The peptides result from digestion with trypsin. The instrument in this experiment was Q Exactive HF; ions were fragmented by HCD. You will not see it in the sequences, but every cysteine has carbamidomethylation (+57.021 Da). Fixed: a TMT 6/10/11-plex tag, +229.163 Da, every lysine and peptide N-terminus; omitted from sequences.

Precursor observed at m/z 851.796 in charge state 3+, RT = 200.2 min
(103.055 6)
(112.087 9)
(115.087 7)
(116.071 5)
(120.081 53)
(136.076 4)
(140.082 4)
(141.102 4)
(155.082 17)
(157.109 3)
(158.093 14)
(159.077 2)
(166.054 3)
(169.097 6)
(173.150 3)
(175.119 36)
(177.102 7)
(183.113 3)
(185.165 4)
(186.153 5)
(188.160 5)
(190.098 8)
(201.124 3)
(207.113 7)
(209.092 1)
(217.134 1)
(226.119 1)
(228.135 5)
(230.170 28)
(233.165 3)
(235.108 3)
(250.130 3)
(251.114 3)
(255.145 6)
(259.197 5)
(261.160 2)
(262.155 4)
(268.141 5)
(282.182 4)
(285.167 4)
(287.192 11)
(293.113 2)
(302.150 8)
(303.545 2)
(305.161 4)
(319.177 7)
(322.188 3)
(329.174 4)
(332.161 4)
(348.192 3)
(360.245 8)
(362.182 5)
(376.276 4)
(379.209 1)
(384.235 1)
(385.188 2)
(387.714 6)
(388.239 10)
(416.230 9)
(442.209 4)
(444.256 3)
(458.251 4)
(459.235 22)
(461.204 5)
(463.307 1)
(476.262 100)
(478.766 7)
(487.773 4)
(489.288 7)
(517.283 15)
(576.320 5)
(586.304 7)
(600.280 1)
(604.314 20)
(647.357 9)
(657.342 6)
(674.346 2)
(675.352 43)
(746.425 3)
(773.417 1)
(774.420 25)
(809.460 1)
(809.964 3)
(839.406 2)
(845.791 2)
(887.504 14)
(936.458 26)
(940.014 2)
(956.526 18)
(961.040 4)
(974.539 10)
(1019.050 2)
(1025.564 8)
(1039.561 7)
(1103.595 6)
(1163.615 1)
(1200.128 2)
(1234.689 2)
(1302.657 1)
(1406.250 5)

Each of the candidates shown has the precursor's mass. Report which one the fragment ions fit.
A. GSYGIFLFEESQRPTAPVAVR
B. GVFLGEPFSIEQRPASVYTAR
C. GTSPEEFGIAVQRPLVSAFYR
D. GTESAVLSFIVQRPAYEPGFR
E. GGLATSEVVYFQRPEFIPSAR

GTESAVLSFIVQRPAYEPGFR, labeled D.

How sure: near certain, 99%
Ions assigned: 476.262 (y4), 120.081 (F immonium), 675.352 (b5), 175.119 (y1), 230.170 (tag ion), 936.458 (y8), 774.420 (b6), 459.235 (y4-NH3), 604.314 (b4), 956.526 (b8-H2O), 155.082 (PG internal), 517.283 (b3), 158.093 (y1-NH3), 887.504 (b7), 287.192 (b1), 388.239 (b2), 974.539 (b8), 112.087 (R-NH3 immonium), 647.357 (a5), 360.245 (a2), 302.150 (PGF internal), 489.288 (a3), 586.304 (b4-H2O), 1039.561 (b17++), 207.113 (SF-CO internal), 169.097 (PA internal), 1103.595 (b9-H2O), 657.342 (b5-H2O), 576.320 (a4), 259.197 (a1), 362.182 (y3-NH3), 228.135 (VQ internal), 461.204 (PAYE internal), 305.161 (y2-NH3), 332.161 (PAY internal), 141.102 (PA-CO internal), 136.076 (Y immonium), 285.167 (QR internal), 458.251 (y4-H2O), 322.188 (y2), 348.192 (LSF internal), 235.108 (SF internal), 157.109 (y1-H2O), 746.425 (a6), 233.165 (FI-CO internal), 201.124 (LS internal), 183.113 (LS-H2O internal), 261.160 (FI internal), 845.791 (precursor-H2O+++), 940.014 (y16++), 1234.689 (b10), 159.077 (SA internal), 1019.050 (y18++), 839.406 (y7), 293.113 (YE internal), 1302.657 (y11-NH3), 809.460 (b13++), 379.209 (y3), 384.235 (VQR internal)